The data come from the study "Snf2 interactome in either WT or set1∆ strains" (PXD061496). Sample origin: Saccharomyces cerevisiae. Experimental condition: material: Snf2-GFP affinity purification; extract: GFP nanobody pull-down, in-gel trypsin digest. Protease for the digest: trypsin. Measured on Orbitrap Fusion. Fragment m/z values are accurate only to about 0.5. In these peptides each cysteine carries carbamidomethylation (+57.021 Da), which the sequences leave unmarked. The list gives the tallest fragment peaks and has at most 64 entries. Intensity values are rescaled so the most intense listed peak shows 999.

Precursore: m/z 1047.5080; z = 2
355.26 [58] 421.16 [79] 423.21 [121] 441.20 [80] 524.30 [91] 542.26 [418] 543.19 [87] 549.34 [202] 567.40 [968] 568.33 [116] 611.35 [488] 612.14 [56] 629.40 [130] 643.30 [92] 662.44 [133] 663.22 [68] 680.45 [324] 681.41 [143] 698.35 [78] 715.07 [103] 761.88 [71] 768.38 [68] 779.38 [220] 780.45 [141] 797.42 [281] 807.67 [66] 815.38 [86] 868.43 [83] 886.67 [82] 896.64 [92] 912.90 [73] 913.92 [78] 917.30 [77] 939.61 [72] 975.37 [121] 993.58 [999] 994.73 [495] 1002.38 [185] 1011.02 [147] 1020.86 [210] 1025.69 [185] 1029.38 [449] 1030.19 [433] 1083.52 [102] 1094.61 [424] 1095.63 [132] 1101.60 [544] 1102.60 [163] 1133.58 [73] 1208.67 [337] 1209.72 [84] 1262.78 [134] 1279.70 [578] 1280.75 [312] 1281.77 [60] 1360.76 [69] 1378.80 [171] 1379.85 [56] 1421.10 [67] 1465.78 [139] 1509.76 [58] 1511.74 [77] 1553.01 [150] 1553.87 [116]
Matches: none found